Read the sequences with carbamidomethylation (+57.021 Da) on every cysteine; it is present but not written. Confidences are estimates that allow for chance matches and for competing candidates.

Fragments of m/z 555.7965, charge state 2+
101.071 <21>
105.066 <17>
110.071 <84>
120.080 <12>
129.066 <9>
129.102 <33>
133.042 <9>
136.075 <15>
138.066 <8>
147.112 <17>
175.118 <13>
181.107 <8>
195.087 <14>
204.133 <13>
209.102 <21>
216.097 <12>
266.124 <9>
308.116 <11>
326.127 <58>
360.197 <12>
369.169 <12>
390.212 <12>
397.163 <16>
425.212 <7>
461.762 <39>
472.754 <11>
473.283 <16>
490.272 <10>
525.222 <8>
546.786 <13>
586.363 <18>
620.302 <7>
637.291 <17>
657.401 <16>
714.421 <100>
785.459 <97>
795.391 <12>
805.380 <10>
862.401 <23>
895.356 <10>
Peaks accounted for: [(175.118, "y1"), (360.197, "y4"), (473.283, "y5"), (586.363, "y6"), (657.401, "y7"), (714.421, "y8"), (785.459, "y9"), (461.762, "y10²⁺"), (490.272, "y11²⁺"), (326.127, "b3"), (397.163, "b4"), (525.222, "b6"), (308.116, "b3-H2O"), (369.169, "a4"), (546.786, "precursor-H2O²⁺"), (101.071, "internal-AG-CO"), (129.066, "internal-AG"), (181.107, "internal-HA-CO"), (195.087, "internal-GH"), (209.102, "internal-HA"), (266.124, "internal-GHA"), (110.071, "H immonium")]
Candidate sequences: {"MGHAGAIIAGGR": "99%"}
Formula: C46H79N17O13S | Precursor error: +1.8 ppm | Explained intensity: 71% | Bonds covered: 9 of 11 | Protein: Succinate--CoA ligase [ADP/GDP-forming] subunit alpha, mitochondrial (LOC116307395, A0A6P8J9G9)

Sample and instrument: The biological material was derived from Actinia fragacea. Experimental condition: extract: SDT buffer protein extract, trypsin digest. The peptides result from digestion with trypsin. Acquisition instrument: Q Exactive HF.